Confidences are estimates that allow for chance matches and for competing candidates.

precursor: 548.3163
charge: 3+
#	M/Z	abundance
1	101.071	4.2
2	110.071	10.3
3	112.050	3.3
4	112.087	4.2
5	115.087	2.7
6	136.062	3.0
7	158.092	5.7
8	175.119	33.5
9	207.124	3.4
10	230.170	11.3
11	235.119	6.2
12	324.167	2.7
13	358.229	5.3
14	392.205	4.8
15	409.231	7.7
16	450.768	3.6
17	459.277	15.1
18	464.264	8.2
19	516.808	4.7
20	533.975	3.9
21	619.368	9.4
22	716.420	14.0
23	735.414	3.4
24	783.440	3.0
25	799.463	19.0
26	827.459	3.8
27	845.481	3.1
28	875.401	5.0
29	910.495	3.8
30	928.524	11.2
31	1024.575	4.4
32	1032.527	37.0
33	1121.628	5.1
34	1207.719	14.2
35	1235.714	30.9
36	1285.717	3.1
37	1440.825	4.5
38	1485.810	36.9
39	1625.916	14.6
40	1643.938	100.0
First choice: (+229.16)-QTPSRQPPLPHR (near certain)
Elemental formula: C69[13C]4H120N23[15N]O19 | Calculated monoisotopic mass: 1641.9266 Da | Bond coverage: 8 of 11 | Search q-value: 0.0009 | Neutral mass: 1641.927 Da
Fragment assignments: immonium Q at 101.071 | immonium H at 110.071 | immonium R-NH3 at 112.087 | y1-NH3 at 158.092 | y1 at 175.119 | whole tag at 230.170 | b1 at 358.229 | y3-NH3 at 392.205 | y3 at 409.231 | b2 at 459.277 | b6^2 at 464.264 | y5 at 619.368 | y6 at 716.420 | b5 at 799.463 | y7-NH3 at 827.459 | b6-NH3 at 910.495 | b7 at 1024.575 | b8 at 1121.628 | y11 at 1285.717

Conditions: Derived from Homo sapiens. The sample: material: esophageal biopsy; multiplexed: Barrett's esophagus, paired adjacent normal and non-Barrett's control biopsies. Proteolytic enzyme: trypsin. Data acquired on Q Exactive HF-X. Fragment peaks have been charge-reduced to 1+ wherever their charge could be determined.